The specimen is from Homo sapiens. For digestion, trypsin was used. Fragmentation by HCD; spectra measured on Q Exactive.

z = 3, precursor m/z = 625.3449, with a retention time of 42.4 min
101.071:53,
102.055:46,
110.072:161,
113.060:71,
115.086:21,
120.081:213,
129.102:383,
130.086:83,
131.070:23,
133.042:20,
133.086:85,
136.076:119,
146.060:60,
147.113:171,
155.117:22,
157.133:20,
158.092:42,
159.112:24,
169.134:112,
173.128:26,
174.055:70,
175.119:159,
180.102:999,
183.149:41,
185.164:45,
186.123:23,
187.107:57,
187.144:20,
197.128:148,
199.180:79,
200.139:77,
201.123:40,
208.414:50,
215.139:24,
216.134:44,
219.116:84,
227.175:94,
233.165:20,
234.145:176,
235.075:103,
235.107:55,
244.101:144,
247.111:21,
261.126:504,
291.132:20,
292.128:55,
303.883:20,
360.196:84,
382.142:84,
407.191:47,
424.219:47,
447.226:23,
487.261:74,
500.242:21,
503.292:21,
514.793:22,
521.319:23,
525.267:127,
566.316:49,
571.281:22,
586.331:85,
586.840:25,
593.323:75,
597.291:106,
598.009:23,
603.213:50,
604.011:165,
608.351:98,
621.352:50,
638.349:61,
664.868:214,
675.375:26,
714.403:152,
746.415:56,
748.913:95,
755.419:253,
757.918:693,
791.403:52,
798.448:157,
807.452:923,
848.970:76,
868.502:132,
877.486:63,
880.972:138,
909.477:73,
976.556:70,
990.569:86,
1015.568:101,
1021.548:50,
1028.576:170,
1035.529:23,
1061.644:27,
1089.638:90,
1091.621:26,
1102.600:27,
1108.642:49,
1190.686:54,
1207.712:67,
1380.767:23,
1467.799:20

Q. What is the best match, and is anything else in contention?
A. LM(ox)VSVSGRPPPVITW(kyn)SK
Est. probability: 0.90

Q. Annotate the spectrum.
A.
807.452,y15^2
757.918,y14^2
261.126,b2
129.102,y1-H2O
664.868,y12^2
234.145,y2
147.113,y1
1028.576,y9
604.011,p-CH4SO^3
798.448,y15-H2O^2
714.403,y13^2
197.128,b2-CH4SO
880.972,y16^2
525.267,y4
748.913,y14-H2O^2
360.196,b3
130.086,y1-NH3
848.970,y16-CH4SO^2
976.556,b10-CH4SO
638.349,y5
621.352,y11^2
424.219,y3
407.191,y3-NH3
216.134,y2-H2O
447.226,b4
514.793,y9^2

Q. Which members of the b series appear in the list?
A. b2, b3 and b4.